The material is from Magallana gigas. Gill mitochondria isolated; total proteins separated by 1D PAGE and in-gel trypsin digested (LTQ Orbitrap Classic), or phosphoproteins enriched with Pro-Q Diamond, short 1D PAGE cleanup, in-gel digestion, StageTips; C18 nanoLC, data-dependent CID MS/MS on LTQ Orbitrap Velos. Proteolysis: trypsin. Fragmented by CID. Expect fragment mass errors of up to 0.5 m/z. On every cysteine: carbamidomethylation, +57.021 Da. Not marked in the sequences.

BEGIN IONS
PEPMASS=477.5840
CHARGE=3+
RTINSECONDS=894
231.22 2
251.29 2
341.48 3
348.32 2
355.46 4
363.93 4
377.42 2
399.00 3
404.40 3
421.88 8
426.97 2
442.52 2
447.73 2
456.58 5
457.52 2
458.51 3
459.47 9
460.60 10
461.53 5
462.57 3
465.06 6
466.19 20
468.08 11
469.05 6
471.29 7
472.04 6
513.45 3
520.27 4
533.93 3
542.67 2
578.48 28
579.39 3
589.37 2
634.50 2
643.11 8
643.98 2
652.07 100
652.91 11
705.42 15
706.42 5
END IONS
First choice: KFAELHGQTAGSGK (firm)
PTMs: none
Intensity explained: 54%
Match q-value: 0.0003
Neutral mass: 1429.730 Da
Order not fixed by the main ion series: A3-L5, G7-Q8, T9-A10, G11-K14
Fragment matches:
348.32: y4+
520.27: y6+ +TA
705.42: y8+ +GQ
421.88: y9++ +H
578.48: y12++ +AEL
652.07: y13++ +F
589.37: b5+
643.11: b13++ or y13-H2O++
706.42: y8+ iso1